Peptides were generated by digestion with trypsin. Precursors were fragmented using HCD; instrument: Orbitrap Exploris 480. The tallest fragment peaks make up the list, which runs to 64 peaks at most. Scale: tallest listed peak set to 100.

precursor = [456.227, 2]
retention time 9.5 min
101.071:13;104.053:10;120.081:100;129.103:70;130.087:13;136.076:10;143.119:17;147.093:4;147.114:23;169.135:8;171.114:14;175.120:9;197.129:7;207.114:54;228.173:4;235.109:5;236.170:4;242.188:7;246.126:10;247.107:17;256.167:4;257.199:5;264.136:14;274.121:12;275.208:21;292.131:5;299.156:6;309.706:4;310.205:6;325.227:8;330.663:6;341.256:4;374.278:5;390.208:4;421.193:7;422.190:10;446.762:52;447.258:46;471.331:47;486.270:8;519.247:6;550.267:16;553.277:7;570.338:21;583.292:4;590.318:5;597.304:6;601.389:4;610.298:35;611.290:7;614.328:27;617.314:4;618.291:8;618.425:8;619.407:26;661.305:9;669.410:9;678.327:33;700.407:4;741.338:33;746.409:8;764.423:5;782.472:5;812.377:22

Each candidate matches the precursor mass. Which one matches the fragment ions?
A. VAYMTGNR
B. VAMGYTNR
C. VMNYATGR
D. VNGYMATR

Final answer: B, VAMGYTNR. In terms of matched b and y ions, the counts are 4 for A, 7 for B, 2 for C and 2 for D.

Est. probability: 99%
Ions assigned:
  610.30 y5+
  741.34 y6+
  812.38 y7+
  143.12 a2+
  171.11 b2+
  104.05 M immonium
  136.08 Y immonium
  175.12 y1+
  553.28 y4+
  390.21 y3+